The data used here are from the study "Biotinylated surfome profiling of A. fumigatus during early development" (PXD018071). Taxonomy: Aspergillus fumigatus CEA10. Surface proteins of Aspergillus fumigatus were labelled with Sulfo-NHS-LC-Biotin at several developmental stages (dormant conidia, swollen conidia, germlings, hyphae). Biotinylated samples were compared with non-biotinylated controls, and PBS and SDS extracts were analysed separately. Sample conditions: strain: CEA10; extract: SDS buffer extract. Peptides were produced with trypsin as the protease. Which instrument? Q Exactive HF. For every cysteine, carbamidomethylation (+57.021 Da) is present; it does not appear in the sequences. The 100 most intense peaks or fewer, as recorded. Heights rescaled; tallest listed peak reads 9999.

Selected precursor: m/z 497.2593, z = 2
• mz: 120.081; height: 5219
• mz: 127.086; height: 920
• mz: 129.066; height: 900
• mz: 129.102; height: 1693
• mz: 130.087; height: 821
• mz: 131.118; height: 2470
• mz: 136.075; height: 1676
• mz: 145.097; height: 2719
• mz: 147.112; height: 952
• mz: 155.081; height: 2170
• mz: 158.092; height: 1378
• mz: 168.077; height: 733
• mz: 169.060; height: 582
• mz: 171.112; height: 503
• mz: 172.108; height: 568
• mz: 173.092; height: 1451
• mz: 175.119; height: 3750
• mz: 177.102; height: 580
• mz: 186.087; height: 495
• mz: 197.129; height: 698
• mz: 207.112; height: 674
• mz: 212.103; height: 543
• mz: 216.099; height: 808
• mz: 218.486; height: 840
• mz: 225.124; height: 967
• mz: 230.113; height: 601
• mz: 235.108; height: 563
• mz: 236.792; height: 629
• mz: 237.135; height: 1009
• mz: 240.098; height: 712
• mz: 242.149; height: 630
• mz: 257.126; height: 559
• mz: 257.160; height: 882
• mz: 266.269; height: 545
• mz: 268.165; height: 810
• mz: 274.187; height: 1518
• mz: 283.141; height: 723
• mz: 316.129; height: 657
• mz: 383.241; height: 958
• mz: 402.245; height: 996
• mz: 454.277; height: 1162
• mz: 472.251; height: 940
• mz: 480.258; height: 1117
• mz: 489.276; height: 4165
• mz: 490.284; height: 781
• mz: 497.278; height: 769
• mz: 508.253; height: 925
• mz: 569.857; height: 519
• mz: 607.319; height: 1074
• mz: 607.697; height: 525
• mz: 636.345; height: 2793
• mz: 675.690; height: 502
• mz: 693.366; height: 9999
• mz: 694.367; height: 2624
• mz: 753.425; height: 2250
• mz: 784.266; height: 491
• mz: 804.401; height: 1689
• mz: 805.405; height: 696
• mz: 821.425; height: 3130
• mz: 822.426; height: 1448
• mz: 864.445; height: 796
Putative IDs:
#1 ATQGFSQVR [0.99]
PTMs: none; Elemental formula: C42H68N14O14; Theoretical neutral mass: 992.5039 Da; Error: +0.1 ppm; Explained intensity: 62%; Bond coverage: 7 of 8; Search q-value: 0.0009; From protein: Cytochrome b-c1 complex subunit 2, mitochondrial (KXV57_008996, A0A9P8NFE6); Protein's organism: Aspergillus fumigatus; Order not shown by the fragments: A1-T2
What each peak is: 120.08 immonium F, 145.10 a2, 155.08 b2-18, 158.09 y1-17, 173.09 b2, 175.12 y1, 186.09 int QG, 207.11 int FS-28, 212.10 int TQ-18, 216.10 int SQ, 230.11 int TQ, 235.11 int FS, 257.16 y2-17, 274.19 y2, 283.14 b3-18, 402.25 y3, 472.25 y4-17, 489.28 y4, 636.35 y5, 693.37 y6, 694.37 y6 iso1, 804.40 y7-17, 805.41 y7-17 iso1, 821.43 y7, 822.43 y7 iso1